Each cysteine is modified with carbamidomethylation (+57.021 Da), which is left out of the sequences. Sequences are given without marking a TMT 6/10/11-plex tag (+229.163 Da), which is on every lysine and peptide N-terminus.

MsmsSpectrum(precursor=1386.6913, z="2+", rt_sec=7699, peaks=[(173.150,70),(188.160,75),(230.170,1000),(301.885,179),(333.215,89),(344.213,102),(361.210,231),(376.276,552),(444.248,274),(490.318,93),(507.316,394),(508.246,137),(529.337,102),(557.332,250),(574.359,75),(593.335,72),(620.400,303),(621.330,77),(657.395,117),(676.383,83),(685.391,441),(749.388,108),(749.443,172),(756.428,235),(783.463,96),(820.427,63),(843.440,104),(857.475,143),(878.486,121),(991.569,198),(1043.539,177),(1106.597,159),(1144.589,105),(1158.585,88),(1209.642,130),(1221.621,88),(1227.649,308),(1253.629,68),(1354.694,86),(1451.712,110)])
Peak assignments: {"230.170": "cleaved tag", "376.276": "y1", "685.391": "b4-64", "507.316": "y2", "620.400": "y3", "444.248": "b2-64", "557.332": "b3-64", "756.428": "b5-64", "361.210": "b1", "991.569": "y6", "1043.539": "b8-64", "749.443": "y4", "1106.597": "y7", "857.475": "b6-64", "508.246": "b2", "878.486": "y5", "1451.712": "y10", "749.388": "b4", "1144.589": "b9-64", "333.215": "a1", "1221.621": "y8", "1354.694": "precursor-64(2+)", "621.330": "b3", "593.335": "a3", "820.427": "b5"}
Rank 1: MM(+15.99)LQATGETITEDDIEELMK
ID confidence: 90%
Not ruled out: M(+15.99)MLQATGETITEDDIEELMK (5%)
The doubt is over which residue is modified.
Modifications: oxidation on M2; Explained intensity: 77%; Cleavages seen: 14 of 19; Source protein: Troponin C, slow skeletal and cardiac muscles (Tnnc1, P19123); Precursor neutral mass: 2771.368 Da; Residues whose order the peaks leave open: T6-I10, T11-E12

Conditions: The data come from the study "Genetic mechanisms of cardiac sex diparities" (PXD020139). Sample origin: Mus musculus. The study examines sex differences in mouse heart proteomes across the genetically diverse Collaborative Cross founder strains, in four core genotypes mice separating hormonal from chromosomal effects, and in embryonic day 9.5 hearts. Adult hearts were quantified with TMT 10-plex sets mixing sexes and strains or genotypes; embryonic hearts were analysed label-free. Conditions of this sample: material: heart; mixed conditions: sexes and strains or genotypes in one TMT set; fraction: 3. Proteins were proteolysed with trypsin. For these measurements the instrument was Q Exactive HF and fragmentation was done by HCD.